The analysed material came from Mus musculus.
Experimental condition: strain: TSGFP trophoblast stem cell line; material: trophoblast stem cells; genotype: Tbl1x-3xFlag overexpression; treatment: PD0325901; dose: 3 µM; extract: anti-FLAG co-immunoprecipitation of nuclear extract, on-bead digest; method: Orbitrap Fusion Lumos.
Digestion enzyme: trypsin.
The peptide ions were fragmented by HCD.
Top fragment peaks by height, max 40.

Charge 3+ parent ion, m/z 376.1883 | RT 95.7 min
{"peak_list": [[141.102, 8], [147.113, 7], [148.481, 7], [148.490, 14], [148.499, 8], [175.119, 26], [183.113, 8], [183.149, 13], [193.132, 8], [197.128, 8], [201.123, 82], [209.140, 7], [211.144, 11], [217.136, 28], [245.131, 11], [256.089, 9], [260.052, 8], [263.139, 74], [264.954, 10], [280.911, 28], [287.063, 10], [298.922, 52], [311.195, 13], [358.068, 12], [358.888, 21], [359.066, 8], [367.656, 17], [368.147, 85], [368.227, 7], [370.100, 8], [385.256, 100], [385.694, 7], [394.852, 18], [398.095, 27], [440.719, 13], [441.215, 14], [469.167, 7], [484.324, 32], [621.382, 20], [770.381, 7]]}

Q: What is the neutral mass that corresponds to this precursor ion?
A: In daltons, 1125.543, from (m/z − 1.00728) × 3.

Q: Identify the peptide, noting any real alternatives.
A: DLQC[Methylthio]HVPIR (99%)

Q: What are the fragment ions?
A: y1 175.119 | y3 385.256 | y3++ 193.132 | y4 484.324 | y5 621.382 | y5++ 311.195 | y6 770.381 | y6++ 385.694 | y3-NH3 368.227 | a2 201.123

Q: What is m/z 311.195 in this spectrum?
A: m/z 311.195 corresponds to y5++, i.e. the last 5 residues (HVPIR), charge 2+.